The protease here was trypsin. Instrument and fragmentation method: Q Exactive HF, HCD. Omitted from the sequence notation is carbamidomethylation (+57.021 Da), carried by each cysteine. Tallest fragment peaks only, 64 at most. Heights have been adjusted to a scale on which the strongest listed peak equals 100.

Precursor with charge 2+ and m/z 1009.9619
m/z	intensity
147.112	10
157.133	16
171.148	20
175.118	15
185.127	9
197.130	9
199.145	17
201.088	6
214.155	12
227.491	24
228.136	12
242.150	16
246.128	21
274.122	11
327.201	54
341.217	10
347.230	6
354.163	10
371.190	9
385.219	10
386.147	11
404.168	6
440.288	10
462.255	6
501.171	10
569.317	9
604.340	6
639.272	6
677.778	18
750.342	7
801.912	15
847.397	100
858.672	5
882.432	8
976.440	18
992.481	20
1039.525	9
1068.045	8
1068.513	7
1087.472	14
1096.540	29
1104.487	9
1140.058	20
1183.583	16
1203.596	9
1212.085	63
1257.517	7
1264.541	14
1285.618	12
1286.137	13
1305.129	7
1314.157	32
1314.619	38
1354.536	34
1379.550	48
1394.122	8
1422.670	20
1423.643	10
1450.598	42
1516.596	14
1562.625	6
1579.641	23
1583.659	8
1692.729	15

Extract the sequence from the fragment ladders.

The precursor at m/z 1009.9619, charge 2+, has a neutral mass of 2017.909 Da.

y ladder (C-terminus first), start = water + proton (19.018):
y1 147.112: +128.094 = K
y3 347.230: +200.118 = possibly L/I + S, or T + V
y4 462.255: +115.025 = D
y6 750.342: +288.087 = possibly C(+57.02) + Q
y7 847.397: +97.055 = P
y8 976.440: +129.043 = E
y9 1104.487: +128.047 = Q
y11 1379.550: +275.063 = possibly C(+57.02) + D
y12 1450.598: +71.048 = A
y13 1579.641: +129.043 = E
y14 1692.729: +113.088 = L/I
Taking the last y ion from MH+ leaves 326.19 = an unresolved gap

b-ion series, N-terminus onward, starting at 1.007 (a proton):
b2 199.145: +198.138 = possibly V + V
b3 327.201: +128.056 = Q
b4 440.288: +113.087 = L/I

Reading, N- to C-terminus: {198.138}QLEA{275.063}QEP{288.087}D{200.118}K (unresolved stretches are given as masses). I and L are not distinguished.

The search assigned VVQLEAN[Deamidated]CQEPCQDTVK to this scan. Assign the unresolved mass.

198.138 = VV (calculated 198.137)
275.063 = N[Deamidated]C[Carbamidomethyl] (calculated 275.058)
288.087 = C[Carbamidomethyl]Q (calculated 288.089)
200.118 = TV (calculated 200.116)
Its calculated mass is 2017.908 Da, and the precursor gives 2017.909.

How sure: 99%
Peak annotations: 147.112 (y1 +K) | 347.230 (y3 +TV) | 462.255 (y4 +D) | 750.342 (y6 +CQ) | 847.397 (y7 +P) | 976.440 (y8 +E) | 1104.487 (y9 +Q) | 1264.541 (y10 +C) | 1379.550 (y11 +N[Deamidated]) | 1450.598 (y12 +A) | 1579.641 (y13 +E) | 1692.729 (y14 +L) | 199.145 (b2 +VV) | 327.201 (b3 +Q) | 440.288 (b4 +L) | 1087.472 (y9-NH3) | 1562.625 (y13-NH3) | 171.148 (a2) | 341.217 (internal VQL) | 371.190 (internal QLE) | 386.147 (internal PCQ)